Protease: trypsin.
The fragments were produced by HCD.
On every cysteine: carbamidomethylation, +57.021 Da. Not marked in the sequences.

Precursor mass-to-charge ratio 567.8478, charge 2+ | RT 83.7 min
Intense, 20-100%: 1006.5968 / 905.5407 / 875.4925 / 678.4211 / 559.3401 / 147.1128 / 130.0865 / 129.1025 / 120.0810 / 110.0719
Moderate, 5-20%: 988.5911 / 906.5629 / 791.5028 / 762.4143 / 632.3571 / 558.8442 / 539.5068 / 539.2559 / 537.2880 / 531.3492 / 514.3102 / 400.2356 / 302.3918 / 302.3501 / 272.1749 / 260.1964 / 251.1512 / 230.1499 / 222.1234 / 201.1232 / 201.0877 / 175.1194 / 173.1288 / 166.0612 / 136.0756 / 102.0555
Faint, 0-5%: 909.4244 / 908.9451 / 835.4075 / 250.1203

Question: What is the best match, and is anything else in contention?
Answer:
1) KTNLFSALIK (confidence 99%)

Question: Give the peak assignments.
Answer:
* 129.1025 = y1-H2O
* 1006.5968 = y9
* 147.1128 = y1
* 120.0810 = immonium F
* 875.4925 = b8
* 905.5407 = y8
* 130.0865 = y1-NH3
* 559.3401 = parent-NH3++
* 678.4211 = y6
* 762.4143 = b7
* 558.8442 = parent-H2O++
* 260.1964 = y2
* 988.5911 = b9
* 531.3492 = y5
* 230.1499 = b2
* 791.5028 = y7

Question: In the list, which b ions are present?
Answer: b2, b7, b8 and b9.